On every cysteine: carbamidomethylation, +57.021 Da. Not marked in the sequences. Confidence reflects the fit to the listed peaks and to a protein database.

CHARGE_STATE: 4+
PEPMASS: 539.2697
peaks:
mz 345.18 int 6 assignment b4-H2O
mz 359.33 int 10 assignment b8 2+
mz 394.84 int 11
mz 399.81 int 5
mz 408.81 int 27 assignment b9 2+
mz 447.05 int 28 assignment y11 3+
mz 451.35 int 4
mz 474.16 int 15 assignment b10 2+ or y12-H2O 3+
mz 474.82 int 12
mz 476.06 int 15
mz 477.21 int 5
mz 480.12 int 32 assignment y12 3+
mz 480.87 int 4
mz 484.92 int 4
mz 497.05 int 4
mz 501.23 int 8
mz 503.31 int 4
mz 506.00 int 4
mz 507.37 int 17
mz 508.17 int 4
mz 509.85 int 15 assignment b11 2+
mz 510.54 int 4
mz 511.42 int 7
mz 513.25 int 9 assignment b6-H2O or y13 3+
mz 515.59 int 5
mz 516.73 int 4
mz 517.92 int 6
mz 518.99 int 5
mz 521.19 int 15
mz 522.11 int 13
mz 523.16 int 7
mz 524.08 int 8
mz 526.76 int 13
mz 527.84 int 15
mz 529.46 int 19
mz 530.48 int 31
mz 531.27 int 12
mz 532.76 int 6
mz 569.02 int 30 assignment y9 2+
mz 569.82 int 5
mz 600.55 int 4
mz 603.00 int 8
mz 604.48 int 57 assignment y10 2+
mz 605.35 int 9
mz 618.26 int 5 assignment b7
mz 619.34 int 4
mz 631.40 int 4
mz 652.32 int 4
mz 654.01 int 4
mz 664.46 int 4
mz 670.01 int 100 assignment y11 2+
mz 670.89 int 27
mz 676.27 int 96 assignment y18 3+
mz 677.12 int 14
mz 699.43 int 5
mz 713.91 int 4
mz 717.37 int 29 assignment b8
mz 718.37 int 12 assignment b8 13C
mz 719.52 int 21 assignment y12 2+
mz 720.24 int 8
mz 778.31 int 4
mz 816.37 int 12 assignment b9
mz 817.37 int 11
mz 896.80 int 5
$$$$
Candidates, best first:
1. GAPHPASVVMADAWNKPYSR [99%]
Modified residues: none
Chemical formula: C96H144N28O27S
Precursor error: +1.0 ppm
Intensity explained: 56%
Bonds covered: 6 of 19
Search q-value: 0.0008
Protein: Glycine cleavage system P protein (KP509_33G048300, A0A8T2QQG9)
Position in protein: 964-983
Species: Ceratopteris richardii
Precursor neutral mass: 2153.050 Da
Order not fixed by the main ion series: G1-A2, P3-S7, D12-R20

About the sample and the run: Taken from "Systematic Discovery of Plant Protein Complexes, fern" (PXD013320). The sample was prepared from Ceratopteris richardii. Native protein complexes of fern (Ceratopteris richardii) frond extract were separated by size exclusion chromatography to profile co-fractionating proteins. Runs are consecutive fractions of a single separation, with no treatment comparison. Sample conditions: run type: fraction series; material: frond extract; extract: native extract, size exclusion chromatography. Protease for the digest: trypsin. The spectra were recorded on Orbitrap Fusion. Fragment masses are of low resolution, good to about 0.5 m/z.